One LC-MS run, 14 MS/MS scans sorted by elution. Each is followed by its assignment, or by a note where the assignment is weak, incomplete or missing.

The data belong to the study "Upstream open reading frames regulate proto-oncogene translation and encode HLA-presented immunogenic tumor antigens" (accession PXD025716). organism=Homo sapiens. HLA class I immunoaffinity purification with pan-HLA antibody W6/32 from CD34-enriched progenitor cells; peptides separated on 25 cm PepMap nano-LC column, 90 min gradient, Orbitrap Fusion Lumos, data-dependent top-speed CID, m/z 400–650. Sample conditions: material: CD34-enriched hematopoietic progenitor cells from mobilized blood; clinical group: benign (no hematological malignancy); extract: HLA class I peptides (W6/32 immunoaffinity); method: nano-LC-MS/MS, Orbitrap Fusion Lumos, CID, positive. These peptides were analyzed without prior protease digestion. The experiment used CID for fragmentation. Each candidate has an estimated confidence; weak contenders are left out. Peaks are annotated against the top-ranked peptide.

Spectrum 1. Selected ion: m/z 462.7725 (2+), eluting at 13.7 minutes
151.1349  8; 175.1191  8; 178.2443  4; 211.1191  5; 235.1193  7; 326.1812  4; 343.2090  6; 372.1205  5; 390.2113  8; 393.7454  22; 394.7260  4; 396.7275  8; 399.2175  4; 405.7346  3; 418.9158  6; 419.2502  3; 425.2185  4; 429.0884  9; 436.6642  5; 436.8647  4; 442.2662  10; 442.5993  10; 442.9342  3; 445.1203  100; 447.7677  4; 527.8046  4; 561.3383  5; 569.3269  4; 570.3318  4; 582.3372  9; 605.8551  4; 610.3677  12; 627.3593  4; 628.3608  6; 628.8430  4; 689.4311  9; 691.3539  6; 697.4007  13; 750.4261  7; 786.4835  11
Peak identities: 175.12 is y1 +R, 343.21 is y3 +PA, 610.37 is y6 +PVA, 697.40 is y7 +S, 582.34 is b6, 750.43 is b8 +PA, 326.18 is y3-17, 211.12 is b2-17
Leading candidate: ARSPVAPAR
Certainty: firm, 99%

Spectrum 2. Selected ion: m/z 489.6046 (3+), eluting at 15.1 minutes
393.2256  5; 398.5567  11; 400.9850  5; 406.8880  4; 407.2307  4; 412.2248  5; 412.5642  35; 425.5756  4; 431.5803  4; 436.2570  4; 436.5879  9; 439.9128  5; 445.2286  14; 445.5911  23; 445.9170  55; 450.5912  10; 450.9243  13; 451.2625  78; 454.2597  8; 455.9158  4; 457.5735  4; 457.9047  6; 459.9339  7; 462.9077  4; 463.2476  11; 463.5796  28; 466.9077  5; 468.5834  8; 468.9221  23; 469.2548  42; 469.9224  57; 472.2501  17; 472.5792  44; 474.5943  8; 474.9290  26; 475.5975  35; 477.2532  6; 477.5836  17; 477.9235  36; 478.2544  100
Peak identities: -
Leading candidate: TWRRWHRRVN
Certainty: tentative, 60%

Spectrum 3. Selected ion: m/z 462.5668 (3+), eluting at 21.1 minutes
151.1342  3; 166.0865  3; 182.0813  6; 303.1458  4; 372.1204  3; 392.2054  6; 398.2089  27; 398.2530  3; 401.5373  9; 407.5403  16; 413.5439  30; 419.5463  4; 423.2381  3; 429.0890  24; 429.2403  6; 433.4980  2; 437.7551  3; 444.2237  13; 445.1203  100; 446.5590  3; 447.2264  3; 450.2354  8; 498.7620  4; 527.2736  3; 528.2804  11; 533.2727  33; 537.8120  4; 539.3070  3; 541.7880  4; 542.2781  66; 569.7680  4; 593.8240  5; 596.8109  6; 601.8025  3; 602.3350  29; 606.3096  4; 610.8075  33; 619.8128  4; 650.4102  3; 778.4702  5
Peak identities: 166.09 is y1 +F, 303.15 is y2 +H, 450.24 is b8(2+), 498.76 is b9(2+) +P, 542.28 is b10(2+) +S, 610.81 is b11(2+) +H, 533.27 is b10-18(2+), 601.80 is b11-18(2+)
Leading candidate: GRQRNGVMPSHF
Certainty: good, 90%

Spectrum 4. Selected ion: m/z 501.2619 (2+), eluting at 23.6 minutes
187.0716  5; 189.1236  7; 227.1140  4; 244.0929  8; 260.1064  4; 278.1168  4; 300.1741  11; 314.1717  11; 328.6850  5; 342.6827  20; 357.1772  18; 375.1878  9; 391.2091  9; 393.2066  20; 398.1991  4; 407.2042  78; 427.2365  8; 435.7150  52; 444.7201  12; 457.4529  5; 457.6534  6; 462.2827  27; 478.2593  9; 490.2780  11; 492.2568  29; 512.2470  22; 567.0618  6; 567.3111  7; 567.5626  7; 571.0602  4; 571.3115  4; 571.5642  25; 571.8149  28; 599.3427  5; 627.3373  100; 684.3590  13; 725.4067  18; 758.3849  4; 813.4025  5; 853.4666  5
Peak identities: 189.12 is y2 +GL, 375.19 is y4 +GE, 512.25 is y5 +H, 758.38 is y7 +FV, 391.21 is b3 +SRF, 490.28 is b4 +V, 627.34 is b5 +H, 314.17 is b5(2+), 684.36 is b6 +G, 342.68 is b6(2+), 813.40 is b7 +E, 407.20 is b7(2+), 435.72 is b8(2+) +G, 357.18 is y4-18, 227.11 is b2-17, 398.20 is b7-18(2+), 462.28 is a4, 599.34 is a5, 492.26 is precursor-18(2+), 187.07 is int(GE), 244.09 is int(GEG)
Leading candidate: SRFVHGEGL
Certainty: firm, 99%

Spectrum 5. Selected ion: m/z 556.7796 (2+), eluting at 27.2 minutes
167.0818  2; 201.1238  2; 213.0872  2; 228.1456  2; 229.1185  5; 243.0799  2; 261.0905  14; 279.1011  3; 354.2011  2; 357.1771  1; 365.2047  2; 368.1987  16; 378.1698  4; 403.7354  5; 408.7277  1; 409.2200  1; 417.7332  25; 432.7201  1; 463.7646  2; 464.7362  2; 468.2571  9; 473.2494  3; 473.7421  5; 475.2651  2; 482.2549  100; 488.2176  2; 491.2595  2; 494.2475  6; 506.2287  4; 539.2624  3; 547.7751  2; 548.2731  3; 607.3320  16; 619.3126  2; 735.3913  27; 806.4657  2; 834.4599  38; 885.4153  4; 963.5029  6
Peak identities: 279.10 is y2 +EM, 378.17 is y3 +V, 506.23 is y4 +Q, 619.31 is y5 +L, 885.42 is y7 +HE, 228.15 is b2 +AR, 365.20 is b3 +H, 494.25 is b4 +E, 607.33 is b5 +L, 735.39 is b6 +Q, 368.20 is b6(2+), 834.46 is b7 +V, 417.73 is b7(2+), 963.50 is b8 +E, 482.25 is b8(2+), 261.09 is y2-18, 488.22 is y4-18, 408.73 is b7-18(2+), 409.22 is b7-17(2+), 473.25 is b8-18(2+), 473.74 is b8-17(2+), 806.47 is a7, 547.78 is precursor-18(2+), 201.12 is int(VE-28), 229.12 is int(VE), 357.18 is int(QVE)
Leading candidate: ARHELQVEM
Certainty: firm, 99%

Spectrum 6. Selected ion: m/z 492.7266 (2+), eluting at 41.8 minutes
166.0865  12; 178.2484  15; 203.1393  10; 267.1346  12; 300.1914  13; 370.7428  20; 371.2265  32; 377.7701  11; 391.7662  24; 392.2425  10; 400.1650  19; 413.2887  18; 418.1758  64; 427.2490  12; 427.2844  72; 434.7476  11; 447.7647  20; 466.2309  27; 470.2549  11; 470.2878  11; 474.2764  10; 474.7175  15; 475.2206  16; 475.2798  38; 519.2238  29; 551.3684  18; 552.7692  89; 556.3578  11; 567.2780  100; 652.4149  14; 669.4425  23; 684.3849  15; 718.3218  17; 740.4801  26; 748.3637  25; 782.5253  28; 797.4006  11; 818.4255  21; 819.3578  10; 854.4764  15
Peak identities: 166.09 is y1 +F, 267.13 is y2 +T, 466.23 is y4 +AQ, 567.28 is y5 +T, 418.18 is b5, 519.22 is b6 +T, 718.32 is b8 +AQ, 748.36 is y8-18, 400.17 is b5-18
Leading candidate: SMAGATAQTF
Certainty: good, 90%

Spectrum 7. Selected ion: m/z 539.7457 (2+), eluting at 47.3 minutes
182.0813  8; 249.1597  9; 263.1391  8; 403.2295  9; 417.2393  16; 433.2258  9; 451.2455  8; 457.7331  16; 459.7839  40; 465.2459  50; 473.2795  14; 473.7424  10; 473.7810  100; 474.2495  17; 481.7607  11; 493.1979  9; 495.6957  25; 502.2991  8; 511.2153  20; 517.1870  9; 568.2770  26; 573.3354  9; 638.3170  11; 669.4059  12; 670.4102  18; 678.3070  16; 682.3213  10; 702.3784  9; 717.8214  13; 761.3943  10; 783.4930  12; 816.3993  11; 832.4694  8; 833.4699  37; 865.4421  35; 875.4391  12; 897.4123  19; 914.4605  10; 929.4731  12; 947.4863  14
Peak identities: 182.08 is y1 +Y, 511.22 is y4 +NSQ, 568.28 is b5, 682.32 is b6 +N, 897.41 is b8 +SQ
Leading candidate: LAYGYNSQY
Certainty: good, 90%

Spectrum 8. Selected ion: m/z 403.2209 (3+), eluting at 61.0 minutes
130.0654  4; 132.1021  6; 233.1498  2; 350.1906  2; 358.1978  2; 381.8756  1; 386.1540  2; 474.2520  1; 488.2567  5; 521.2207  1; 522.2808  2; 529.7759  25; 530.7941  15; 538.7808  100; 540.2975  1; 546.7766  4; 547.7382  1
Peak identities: 132.10 is y1 +L, 233.15 is y2 +T, 488.26 is b7(2+), 538.78 is b8(2+) +T, 529.78 is b8-18(2+)
Leading candidate: KRLDFEWTL
Certainty: good, 90%

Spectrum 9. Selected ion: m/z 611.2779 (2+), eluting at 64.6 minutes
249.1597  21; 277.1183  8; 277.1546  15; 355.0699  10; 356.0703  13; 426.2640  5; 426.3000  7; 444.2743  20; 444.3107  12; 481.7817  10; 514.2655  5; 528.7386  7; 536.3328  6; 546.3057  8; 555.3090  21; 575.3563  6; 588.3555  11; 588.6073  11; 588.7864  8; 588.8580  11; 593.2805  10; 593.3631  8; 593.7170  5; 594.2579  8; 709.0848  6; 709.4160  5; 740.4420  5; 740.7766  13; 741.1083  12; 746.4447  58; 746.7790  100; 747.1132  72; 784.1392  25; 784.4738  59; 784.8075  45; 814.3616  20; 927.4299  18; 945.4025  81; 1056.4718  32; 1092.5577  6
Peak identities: 814.36 is y6, 945.40 is y7 +M, 277.15 is b2 +LY, 927.43 is b7, 1056.47 is b8 +E, 528.74 is b8(2+), 277.12 is y2-18, 249.16 is a2
Leading candidate: LYMDKFEEF
Certainty: firm, 99%

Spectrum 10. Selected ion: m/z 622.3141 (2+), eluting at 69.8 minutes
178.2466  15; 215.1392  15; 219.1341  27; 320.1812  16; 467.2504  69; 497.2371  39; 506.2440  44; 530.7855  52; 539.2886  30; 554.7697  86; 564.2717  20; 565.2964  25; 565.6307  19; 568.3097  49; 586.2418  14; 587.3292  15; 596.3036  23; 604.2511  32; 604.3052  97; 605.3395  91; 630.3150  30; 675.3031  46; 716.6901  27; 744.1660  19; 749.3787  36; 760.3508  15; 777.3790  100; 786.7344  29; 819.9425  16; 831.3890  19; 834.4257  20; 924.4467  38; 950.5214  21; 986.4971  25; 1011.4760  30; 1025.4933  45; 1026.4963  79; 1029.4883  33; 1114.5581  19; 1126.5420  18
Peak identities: 219.13 is y2 +TV, 320.18 is y3 +T, 467.25 is y4 +F, 630.32 is y5 +Y, 831.39 is y7 +SN, 1029.49 is y9 +PT, 215.14 is b2 +TL, 777.38 is b7, 924.45 is b8 +F, 1025.49 is b9 +T, 1126.54 is b10 +T, 1011.48 is y9-18, 596.30 is b6-18, 760.35 is b7-17, 749.38 is a7
Leading candidate: TLPTSNYFTTV
Certainty: firm, 99%

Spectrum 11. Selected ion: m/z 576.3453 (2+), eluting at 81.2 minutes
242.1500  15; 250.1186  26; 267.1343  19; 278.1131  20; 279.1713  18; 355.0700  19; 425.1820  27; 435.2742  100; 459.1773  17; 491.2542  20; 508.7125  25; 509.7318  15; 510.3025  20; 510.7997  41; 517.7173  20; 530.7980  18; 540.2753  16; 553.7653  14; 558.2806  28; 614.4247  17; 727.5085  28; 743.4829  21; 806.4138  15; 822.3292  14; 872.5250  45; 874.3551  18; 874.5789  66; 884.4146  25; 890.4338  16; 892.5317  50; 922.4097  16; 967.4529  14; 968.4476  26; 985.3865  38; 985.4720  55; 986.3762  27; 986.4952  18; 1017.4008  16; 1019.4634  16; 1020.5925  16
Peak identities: 614.42 is y5, 727.51 is y6 +L, 874.58 is y7 +F, 278.11 is b2 +NY, 425.18 is b3 +F, 892.53 is b7, 1020.59 is b8 +Q, 510.80 is b8(2+), 242.15 is y2-18, 250.12 is a2
Leading candidate: NYFLKIIQL
Certainty: firm, 99%

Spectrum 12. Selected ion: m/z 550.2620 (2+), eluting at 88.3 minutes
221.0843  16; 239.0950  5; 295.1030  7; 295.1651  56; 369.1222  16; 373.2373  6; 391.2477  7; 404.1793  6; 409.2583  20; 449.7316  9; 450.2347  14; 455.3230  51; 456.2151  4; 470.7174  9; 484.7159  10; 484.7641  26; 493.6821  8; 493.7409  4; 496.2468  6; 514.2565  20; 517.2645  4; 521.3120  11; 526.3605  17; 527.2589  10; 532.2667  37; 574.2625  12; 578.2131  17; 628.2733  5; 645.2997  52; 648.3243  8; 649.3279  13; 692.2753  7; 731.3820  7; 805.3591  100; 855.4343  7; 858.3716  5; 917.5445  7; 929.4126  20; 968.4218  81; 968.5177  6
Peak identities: 295.17 is y2 +IY, 929.41 is y7, 692.28 is b6, 805.36 is b7 +I, 628.27 is b6-64
Leading candidate: GLDM[Oxidation]QMIIY
Certainty: tentative, 50%
Other contenders: GLDMQM[Oxidation]IIY (speculative, 30%); TDSTSAEIYI (speculative, 5%)

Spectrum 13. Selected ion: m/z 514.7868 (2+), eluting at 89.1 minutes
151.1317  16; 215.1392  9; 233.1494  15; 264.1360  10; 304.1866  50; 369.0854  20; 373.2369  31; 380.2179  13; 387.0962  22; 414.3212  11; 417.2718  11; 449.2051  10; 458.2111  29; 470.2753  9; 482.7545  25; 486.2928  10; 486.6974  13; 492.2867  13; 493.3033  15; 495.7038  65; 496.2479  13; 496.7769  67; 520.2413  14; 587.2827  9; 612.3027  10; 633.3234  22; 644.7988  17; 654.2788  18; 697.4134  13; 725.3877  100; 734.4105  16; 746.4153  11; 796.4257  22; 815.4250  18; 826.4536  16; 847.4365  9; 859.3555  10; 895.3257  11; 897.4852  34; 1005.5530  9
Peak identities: 233.15 is y2 +TL, 304.19 is y3 +A, 417.27 is y4 +L, 612.30 is b5, 725.39 is b6 +L, 796.43 is b7 +A, 215.14 is y2-18, 486.29 is y5-18, 734.41 is y7-18
Leading candidate: LYTFSLATL
Certainty: firm, 99%

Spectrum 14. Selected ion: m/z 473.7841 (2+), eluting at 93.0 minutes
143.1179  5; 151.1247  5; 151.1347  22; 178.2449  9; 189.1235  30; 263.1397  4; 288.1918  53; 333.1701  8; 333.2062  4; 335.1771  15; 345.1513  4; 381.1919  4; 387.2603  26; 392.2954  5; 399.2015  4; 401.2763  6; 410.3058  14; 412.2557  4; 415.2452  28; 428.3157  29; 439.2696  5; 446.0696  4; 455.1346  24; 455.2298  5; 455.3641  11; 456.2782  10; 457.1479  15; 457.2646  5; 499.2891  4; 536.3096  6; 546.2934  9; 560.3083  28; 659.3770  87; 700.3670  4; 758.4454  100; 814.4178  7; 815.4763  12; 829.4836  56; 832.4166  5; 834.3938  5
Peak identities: 189.12 is y2 +AV, 288.19 is y3 +V, 401.28 is y4 +L, 546.29 is b5, 659.38 is b6 +L, 758.45 is b7 +V, 829.48 is b8 +A
Leading candidate: ILGDFLVAV
Certainty: firm, 99%